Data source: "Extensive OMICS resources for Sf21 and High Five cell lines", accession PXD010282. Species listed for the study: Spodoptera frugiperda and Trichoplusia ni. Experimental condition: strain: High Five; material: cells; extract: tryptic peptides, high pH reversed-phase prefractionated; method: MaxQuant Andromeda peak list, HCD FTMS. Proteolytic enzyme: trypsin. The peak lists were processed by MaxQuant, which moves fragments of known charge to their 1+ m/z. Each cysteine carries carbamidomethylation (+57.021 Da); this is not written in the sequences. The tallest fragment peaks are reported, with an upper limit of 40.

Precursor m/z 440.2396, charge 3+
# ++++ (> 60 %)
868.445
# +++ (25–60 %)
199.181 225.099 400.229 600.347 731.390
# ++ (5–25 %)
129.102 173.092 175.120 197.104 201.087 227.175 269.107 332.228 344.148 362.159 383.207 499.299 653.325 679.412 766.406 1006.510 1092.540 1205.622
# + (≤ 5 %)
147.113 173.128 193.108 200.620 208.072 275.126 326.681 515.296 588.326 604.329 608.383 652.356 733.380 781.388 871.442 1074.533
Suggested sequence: LISHHMTVPQR
Assignment confidence: 0.99
Chemical formula: C57H95N19O15S
Theoretical neutral mass: 1317.6976 Da
Bond coverage: 8 of 10
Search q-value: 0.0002
Observed mass: 1317.697 Da
Residues the ladder does not order: S3-H4, P9-Q10
What each peak is:
175.120  y(1)+
197.104  internal SH-CO
199.181  a(2)+
200.620  y(3)++
225.099  internal SH
227.175  b(2)+
269.107  internal HM
275.126  internal HH
344.148  internal SHH-H2O
362.159  internal SHH
383.207  y(3)-NH3+
400.229  y(3)+
499.299  y(4)+
588.326  b(5)+
600.347  y(5)+
731.390  y(6)+
868.445  y(7)+
1074.533  y(9)-H2O+
1092.540  y(9)+
1205.622  y(10)+